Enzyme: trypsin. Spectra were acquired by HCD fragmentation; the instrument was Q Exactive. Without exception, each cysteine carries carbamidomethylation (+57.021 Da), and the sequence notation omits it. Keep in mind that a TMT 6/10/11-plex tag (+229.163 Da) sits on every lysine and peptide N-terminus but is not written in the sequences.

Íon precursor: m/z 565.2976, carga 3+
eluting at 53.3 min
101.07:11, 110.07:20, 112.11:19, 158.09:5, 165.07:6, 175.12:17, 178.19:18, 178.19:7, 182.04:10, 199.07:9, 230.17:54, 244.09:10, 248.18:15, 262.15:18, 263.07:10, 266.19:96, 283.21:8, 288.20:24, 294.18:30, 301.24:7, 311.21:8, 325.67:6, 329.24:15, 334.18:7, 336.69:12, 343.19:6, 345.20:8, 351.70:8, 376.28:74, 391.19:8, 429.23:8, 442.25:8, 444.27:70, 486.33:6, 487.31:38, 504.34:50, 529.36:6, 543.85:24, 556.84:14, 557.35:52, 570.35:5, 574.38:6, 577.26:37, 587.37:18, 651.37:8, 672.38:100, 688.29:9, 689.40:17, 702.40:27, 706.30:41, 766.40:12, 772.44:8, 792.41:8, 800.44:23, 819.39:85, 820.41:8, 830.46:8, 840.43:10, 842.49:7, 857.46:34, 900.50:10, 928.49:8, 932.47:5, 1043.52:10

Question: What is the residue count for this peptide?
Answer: The peptide is 11 residues long.

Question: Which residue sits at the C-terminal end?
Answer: K, that is, lysine.

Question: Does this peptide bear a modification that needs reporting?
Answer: Yes; oxidation on M9.

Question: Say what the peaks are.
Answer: y1+ (376.28), y2+ (504.34), y3+ (651.37), y4+ (766.40), b1+ (329.24), b2+ (444.27), b3+ (557.35), b4+ (672.38), b5+ (800.44), b6+ (857.46), b7+ (928.49), b8+ (1043.52), y2-H2O+ (486.33), y2-NH3+ (487.31), y3-CH4SO+ (587.37), y4-CH4SO+ (702.40), y5-NH3+ (820.41), y6-CH4SO+ (830.46), b6-NH3+ (840.43), a1+ (301.24), a3+ (529.36), a5+ (772.44), a7+ (900.50), internal GAD (244.09), immonium Q (101.07), tag ion (230.17)

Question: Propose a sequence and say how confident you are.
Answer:
1) VDIDQGADM(+15.99)QK (0.99)